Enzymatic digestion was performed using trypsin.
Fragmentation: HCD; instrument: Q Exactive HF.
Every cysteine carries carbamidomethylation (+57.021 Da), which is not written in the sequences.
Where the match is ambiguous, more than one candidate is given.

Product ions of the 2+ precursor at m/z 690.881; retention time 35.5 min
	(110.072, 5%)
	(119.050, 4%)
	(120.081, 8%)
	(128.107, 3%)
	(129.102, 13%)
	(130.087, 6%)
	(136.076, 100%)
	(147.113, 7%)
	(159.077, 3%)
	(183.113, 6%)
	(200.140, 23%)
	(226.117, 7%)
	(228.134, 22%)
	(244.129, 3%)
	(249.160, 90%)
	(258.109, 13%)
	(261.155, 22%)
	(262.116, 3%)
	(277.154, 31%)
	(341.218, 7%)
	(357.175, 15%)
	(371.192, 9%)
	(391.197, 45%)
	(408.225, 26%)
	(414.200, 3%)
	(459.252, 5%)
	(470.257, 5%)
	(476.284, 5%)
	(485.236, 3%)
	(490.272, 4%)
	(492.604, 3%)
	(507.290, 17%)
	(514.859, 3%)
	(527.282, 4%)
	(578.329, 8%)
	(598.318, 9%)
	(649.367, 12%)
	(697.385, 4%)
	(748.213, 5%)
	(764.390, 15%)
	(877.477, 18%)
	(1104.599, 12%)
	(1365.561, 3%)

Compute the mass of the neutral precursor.
The calculation (m/z − 1.00728) × 2 returns 1379.747 Da.

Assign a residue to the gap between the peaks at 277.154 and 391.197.
The two peaks differ by 114.043; this matches asparagine (N), residue mass 114.043.

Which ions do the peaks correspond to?
y1 +K (147.113); y2 +N (261.155); y3 +F (408.225); y4 +V (507.290); y5 +A (578.329); y6 +A (649.367); y7 +D (764.390); y8 +I (877.477); y10 +NI (1104.599); b2 +YI (277.154); b3 +N (391.197); y1-H2O (129.102); y1-NH3 (130.087); y2-NH3 (244.129); a2 (249.160); internal-IN-CO (200.140); internal-IN (228.134); internal-DAA (258.109); internal-FN (262.116); internal-INI (341.218); internal-DAAV (357.175); internal-IDAA (371.192); F immonium (120.081); Y immonium (136.076)

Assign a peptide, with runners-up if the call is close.
YINIIDAAVFNK
Chance of being right: 0.99